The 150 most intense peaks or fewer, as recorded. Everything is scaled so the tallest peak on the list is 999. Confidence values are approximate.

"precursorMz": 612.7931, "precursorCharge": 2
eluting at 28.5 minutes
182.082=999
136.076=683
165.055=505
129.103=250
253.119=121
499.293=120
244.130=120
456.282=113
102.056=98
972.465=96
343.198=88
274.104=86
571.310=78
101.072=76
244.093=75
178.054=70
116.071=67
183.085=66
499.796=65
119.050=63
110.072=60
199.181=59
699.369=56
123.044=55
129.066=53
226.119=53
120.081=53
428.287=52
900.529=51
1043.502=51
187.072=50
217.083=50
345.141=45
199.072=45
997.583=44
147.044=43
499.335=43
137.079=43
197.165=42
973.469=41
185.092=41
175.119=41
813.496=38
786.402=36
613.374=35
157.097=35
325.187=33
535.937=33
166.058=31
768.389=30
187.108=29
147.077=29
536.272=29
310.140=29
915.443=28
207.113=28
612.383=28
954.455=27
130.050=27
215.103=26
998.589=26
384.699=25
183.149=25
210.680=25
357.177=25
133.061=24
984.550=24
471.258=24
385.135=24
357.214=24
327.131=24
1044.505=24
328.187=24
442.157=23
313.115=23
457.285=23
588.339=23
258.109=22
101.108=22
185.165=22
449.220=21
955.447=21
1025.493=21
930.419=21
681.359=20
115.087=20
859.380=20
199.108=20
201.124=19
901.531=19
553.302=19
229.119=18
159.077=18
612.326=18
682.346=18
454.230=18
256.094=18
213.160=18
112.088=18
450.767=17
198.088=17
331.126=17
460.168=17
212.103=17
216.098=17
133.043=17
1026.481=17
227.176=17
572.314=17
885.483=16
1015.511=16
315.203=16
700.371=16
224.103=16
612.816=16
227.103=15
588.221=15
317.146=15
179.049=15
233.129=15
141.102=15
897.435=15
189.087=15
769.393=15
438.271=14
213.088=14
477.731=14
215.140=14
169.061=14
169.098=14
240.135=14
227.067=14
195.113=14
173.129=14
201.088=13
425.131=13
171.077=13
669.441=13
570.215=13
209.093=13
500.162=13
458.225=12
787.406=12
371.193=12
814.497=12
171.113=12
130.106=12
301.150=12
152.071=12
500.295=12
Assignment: KDVIDQSEGAY [0.99]
Mods: none | Precursor error: +3.8 ppm | Matched intensity: 60% | Cleavages seen: 9 of 10 | Observed mass: 1223.572 Da | Stretches of unproven order: K1-D2
Peak labels: 182.08 y1, 253.12 y2, 310.14 y3, 244.13 b2, 343.20 b3, 456.28 b4, 571.31 b5, 699.37 b6, 786.40 b7, 915.44 b8, 458.23 b8(2+), 972.47 b9, 1043.50 b10, 226.12 b2-H2O, 227.10 b2-NH3, 325.19 b3-H2O, 438.27 b4-H2O, 553.30 b5-H2O, 681.36 b6-H2O, 682.35 b6-NH3, 768.39 b7-H2O, 384.70 b7-H2O(2+), 897.44 b8-H2O, 449.22 b8-H2O(2+), 954.46 b9-H2O, 955.45 b9-NH3, 477.73 b9-H2O(2+), 1025.49 b10-H2O, 1026.48 b10-NH3, 101.11 a1, 315.20 a3, 428.29 a4, 1015.51 a10, 129.07 internal GA, 159.08 internal EG-CO, 169.06 internal EG-H2O, 185.17 internal VI-CO, 187.07 internal EG, 187.11 internal DV-CO, 189.09 internal SE-CO, 198.09 internal QS-H2O, 199.07 internal SE-H2O, 201.12 internal ID-CO, 213.16 internal VI, 215.10 internal DV, 216.10 internal QS, 217.08 internal SE, 229.12 internal ID, 244.09 internal DQ, 256.09 internal SEG-H2O, 258.11 internal EGA, 274.10 internal SEG, 313.12 internal DQS-H2O, 327.13 internal QSE-H2O, 328.19 internal DVI, 331.13 internal DQS, 345.14 internal QSE, 357.18 internal IDQ, 460.17 internal DQSE, 101.07 imm. Q, 102.06 imm. E, 136.08 imm. Y, 137.08 imm. Y isotope, 183.09 y1 isotope, 457.29 b4 isotope, 572.31 b5 isotope, 700.37 b6 isotope, 769.39 b7-H2O isotope, 787.41 b7 isotope, 973.47 b9 isotope, 1044.51 b10 isotope

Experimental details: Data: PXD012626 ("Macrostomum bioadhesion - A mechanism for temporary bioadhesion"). Derived from Macrostomum lignano. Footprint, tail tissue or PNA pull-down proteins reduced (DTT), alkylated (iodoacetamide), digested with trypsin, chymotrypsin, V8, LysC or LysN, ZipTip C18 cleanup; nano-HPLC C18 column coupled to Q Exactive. Conditions of this sample: strain: DV1; material: tail tissue; extract: deglycosylated. Digestion protease: Lys-N. The spectra come from Q Exactive, and fragmentation was by HCD.